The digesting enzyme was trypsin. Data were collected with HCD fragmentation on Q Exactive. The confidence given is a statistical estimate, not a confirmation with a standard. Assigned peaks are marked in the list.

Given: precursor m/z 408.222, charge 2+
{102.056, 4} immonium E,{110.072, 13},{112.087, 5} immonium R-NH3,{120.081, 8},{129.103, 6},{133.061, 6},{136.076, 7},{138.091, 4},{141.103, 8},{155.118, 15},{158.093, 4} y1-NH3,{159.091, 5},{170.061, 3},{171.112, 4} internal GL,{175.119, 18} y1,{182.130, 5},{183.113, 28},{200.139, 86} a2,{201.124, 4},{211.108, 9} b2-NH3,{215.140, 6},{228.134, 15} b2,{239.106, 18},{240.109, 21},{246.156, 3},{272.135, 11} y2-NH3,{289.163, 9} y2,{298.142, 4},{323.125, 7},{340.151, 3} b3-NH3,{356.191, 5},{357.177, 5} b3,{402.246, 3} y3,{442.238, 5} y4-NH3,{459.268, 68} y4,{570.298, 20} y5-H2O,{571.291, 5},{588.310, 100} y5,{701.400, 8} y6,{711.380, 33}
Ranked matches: {"NLEGLNR": "high, 98%"}
Modifications: none; Formula: C33H58N12O12; Observed mass: 814.429 Da